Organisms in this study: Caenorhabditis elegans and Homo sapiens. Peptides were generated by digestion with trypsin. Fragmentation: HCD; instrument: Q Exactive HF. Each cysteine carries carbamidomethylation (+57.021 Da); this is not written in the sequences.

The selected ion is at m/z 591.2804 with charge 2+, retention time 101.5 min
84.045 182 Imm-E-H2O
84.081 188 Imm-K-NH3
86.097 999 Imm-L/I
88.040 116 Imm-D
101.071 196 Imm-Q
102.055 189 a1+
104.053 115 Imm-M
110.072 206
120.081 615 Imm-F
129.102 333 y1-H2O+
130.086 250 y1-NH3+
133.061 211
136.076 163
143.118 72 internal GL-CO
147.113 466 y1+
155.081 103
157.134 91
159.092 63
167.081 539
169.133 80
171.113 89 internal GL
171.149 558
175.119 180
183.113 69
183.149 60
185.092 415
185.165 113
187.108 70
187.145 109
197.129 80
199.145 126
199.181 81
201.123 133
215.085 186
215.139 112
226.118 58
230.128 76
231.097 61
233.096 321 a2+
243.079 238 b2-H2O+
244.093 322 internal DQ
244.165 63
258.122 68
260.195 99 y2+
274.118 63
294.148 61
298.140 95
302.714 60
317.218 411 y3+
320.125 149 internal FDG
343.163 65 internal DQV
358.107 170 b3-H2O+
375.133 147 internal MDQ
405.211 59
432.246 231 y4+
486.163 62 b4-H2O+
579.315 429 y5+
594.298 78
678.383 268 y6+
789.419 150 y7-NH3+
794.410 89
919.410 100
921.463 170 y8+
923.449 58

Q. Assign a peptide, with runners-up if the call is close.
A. EMDQVFDGLK [secure, 99%]

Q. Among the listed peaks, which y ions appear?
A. y1, y2, y3, y4, y5, y6 and y8.

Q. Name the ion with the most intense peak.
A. m/z 86.097 is Imm-L/I: the immonium ion of leucine or isoleucine.

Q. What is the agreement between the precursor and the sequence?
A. Theoretical m/z 591.2790; mass error +2.4 ppm.